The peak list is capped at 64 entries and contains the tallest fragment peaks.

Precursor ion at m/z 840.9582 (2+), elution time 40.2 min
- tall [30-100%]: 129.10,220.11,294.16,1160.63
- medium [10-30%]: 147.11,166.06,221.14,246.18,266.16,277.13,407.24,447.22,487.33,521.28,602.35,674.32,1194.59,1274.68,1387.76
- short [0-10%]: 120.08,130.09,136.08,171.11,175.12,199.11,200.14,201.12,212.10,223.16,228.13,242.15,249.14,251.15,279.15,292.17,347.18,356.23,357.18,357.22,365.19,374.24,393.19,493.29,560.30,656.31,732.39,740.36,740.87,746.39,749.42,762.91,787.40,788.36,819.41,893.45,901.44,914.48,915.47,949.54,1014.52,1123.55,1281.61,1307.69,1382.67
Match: [+57.0215]-VHINPNSLFDIQVK (70%); alternatively VH[+57.0215]INPNSLFDIQVK (15%)
Localization is not certain.
Observed mass: 1679.902 Da
Annotated peaks, taking the likeliest candidate:
- imm. F, 120.08
- a1, 129.10
- y1-NH3, 130.09
- y1, 147.11
- internal IN-CO, 200.14
- internal SL, 201.12
- internal NP, 212.10
- internal HI-CO, 223.16
- internal IN, 228.13
- internal IQ, 242.15
- y2, 246.18
- internal HI, 251.15
- a2, 266.16
- b2, 294.16
- y3-H2O, 356.23
- internal DIQ, 357.18
- y3-NH3, 357.22
- internal HIN, 365.19
- y3, 374.24
- b3, 407.24
- y4, 487.33
- a4, 493.29
- b4, 521.28
- y5, 602.35
- internal PNSLFD, 674.32
- b6, 732.39
- y6, 749.42
- y13(2+), 762.91
- b7, 819.41
- b8-H2O, 914.48
- b8-NH3, 915.47
- y8, 949.54
- y10, 1160.63
- b10, 1194.59
- y11, 1274.68
- b11, 1307.69
- y12, 1387.76

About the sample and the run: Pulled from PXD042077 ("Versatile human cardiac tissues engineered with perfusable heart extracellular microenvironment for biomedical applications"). In terms of species, the sample is from Sus scrofa domesticus. Decellularized porcine heart extracellular matrix (HEM) hydrogel, used as a scaffold for engineered human cardiac tissues, was profiled by bottom-up proteomics. The design tests reproducibility across production batches from one donor (A#1–A#3) and across different donor hearts (A, B, C). Experimental condition: material: decellularized heart extracellular matrix hydrogel. Digestion protease: trypsin. Setup: Q Exactive HF, HCD.